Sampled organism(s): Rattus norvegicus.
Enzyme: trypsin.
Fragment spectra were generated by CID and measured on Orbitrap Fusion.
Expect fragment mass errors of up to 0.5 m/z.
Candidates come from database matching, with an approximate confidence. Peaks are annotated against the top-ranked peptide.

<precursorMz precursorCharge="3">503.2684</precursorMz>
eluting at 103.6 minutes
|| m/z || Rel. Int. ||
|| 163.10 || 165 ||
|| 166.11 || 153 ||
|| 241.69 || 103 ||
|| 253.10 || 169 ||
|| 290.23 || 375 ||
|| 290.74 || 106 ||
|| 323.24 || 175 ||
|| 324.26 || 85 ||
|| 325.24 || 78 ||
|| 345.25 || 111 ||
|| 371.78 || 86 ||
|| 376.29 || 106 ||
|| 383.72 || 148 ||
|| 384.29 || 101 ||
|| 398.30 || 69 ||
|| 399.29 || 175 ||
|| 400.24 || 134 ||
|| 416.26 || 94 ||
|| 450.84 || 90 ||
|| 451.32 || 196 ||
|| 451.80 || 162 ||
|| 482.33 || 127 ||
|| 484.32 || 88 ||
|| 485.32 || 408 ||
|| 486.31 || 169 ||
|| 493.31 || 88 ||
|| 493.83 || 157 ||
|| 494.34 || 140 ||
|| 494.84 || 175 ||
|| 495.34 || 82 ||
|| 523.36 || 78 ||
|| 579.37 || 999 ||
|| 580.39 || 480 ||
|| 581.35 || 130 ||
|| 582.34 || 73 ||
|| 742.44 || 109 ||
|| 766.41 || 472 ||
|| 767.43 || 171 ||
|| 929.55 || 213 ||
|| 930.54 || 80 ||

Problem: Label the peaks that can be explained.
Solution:
* 345.25 = y3 +LGR
* 482.33 = y4 +H
* 241.69 = y4++
* 579.37 = y5 +P
* 290.23 = y5++
* 742.44 = y6 +Y
* 371.78 = y6++
* 493.31 = y8++ +GW
* 376.29 = b1 +[+304.2054]-A
* 523.36 = b2 +F
* 766.41 = b4 +GW
* 929.55 = b5 +Y
* 767.43 = b4 iso1
* 930.54 = b5 iso1

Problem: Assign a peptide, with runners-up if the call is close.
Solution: {"[+304.2054]-AFGWYPHLGR": "firm, 99%"}

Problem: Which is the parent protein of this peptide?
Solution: Lactadherin (Mfge8, P70490), residues 301 to 310.

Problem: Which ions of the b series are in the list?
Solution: b1, b2, b4 and b5.